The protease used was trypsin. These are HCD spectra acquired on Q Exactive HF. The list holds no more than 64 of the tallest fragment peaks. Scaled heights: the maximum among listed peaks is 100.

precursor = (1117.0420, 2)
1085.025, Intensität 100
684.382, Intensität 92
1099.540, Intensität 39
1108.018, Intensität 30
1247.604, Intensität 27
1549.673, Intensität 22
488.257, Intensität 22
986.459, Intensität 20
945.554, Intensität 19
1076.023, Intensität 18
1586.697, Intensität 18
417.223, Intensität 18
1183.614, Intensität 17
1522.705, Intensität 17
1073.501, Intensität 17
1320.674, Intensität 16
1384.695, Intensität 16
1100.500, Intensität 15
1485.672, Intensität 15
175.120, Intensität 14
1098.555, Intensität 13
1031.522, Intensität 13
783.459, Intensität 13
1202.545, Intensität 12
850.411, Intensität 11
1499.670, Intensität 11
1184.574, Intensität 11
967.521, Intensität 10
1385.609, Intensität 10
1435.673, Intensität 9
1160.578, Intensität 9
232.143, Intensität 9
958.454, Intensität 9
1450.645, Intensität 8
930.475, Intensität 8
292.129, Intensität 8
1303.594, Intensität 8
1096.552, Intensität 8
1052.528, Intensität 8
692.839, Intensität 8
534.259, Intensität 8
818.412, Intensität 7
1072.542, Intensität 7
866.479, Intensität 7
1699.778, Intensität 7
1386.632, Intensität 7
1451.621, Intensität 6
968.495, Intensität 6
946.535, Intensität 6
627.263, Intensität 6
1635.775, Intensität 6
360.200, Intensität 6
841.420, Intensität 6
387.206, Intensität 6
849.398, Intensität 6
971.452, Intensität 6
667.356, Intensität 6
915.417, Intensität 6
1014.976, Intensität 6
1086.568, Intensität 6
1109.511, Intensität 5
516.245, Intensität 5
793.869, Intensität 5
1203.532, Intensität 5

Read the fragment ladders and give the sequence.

Precursor m/z = 1117.0420, charge = 2+, neutral mass = 2232.069 Da.

y-ion ladder, read starting at the C-terminus, from H2O plus a proton (19.018):
y1 175.120: +156.102 = R
y2 232.143: +57.023 = G
y3 360.200: +128.057 = Q
y4 417.223: +57.023 = G
y5 488.257: +71.034 = A
y7 684.382: +196.125 = maybe P + V; order not shown
y8 783.459: +99.077 = V
y9 930.475: +147.016 = M(+15.99)
y10 1031.522: +101.047 = T
y11 1160.578: +129.056 = E
y12 1247.604: +87.026 = S
y14 1499.670: +252.066 = maybe D + H; order not shown
y15 1586.697: +87.027 = S
y16 1699.778: +113.081 = L/I
Mass difference, last y ion to MH+: 533.30 = residues not identified by this step

b series, N-terminal residue first, counted from a proton (1.007):
b(n) 292.129: +291.122 = maybe Q + Y; order not shown
b(n) 534.259: +242.130 = maybe E + L/I, or K + N; order not shown
b(n) 849.398: +315.139 = maybe E + W; order not shown
b(n) 986.459: +137.061 = H
b(n) 1073.501: +87.042 = S
b(n) 1202.545: +129.044 = E
b(n) 1303.594: +101.049 = T

Across the two ladders, b 849.398 to the complement of y 1499.670: 114.98 = D

These singly charged ions give only part of the sequence: <291.122><242.130>LSDHSETM(+15.99)V<196.125>AGQGR. L = Leu or Ile.

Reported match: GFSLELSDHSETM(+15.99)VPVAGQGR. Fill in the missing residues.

291.122: GFS, 291.122 by calculation
242.130: LE, 242.127 by calculation
196.125: PV, 196.121 by calculation
Whole peptide: calculated 2232.048 Da, measured 2232.069.

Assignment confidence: 0.99
Ion assignments:
175.120: y1
232.143: y2
292.129: b3
360.200: y3
387.206: b4-H2O
417.223: y4
488.257: y5
516.245: b5-H2O
534.259: b5
667.356: y7-NH3
684.382: y7
692.839: y13^2
783.459: y8
793.869: y15^2
818.412: y16-CH4SO^2
849.398: b8
850.411: y16^2
930.475: y9
971.452: y18^2
986.459: b9
1014.976: y19^2
1031.522: y10
1073.501: b10
1108.018: prec-H2O^2
1160.578: y11
1183.614: y12-CH4SO
1202.545: b11
1247.604: y12
1303.594: b12
1320.674: y13-CH4SO
1499.670: y14
1549.673: b14
1586.697: y15
1699.778: y16